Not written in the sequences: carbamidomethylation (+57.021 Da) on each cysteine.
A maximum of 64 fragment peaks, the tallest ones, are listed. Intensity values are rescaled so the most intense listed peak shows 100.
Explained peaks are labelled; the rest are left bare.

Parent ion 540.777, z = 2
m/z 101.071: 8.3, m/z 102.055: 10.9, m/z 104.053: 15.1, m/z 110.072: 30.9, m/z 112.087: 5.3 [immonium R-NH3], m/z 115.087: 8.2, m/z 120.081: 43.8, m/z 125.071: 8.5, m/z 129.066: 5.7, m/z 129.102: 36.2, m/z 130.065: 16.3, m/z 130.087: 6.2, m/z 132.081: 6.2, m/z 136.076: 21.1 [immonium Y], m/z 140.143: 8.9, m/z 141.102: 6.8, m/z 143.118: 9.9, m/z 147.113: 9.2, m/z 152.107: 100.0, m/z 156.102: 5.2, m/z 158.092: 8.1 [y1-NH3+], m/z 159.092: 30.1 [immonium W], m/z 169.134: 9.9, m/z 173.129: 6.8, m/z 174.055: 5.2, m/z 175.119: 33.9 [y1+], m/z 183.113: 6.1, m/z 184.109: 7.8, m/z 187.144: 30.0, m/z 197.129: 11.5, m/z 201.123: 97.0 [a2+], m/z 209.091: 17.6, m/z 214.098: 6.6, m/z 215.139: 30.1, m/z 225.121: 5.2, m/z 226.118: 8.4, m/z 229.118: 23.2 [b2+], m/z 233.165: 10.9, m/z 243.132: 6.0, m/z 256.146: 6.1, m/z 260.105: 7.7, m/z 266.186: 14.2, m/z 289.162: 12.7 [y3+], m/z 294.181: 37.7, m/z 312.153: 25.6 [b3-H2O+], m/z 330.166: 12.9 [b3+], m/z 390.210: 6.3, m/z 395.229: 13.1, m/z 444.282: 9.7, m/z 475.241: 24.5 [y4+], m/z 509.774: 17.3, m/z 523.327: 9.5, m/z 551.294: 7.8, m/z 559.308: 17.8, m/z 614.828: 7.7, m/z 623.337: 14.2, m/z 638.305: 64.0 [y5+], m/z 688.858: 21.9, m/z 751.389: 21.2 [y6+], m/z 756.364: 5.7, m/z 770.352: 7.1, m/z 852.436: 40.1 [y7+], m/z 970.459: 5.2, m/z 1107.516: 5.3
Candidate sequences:
1. DITIYWGGR (prob. 99%)
Modified residues: none; Protein match: NAD(P)H-flavin reductase (fre, P0AEN3); Position in protein: 133-141; Protein's organism: Escherichia coli; Order not fixed by the main ion series: D1-I2

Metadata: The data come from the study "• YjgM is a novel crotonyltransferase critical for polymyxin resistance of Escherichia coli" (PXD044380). Derived from Escherichia coli. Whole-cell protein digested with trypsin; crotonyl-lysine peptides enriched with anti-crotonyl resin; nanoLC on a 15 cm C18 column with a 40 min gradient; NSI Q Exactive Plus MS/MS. Proteolysis: trypsin. Fragmentation: HCD.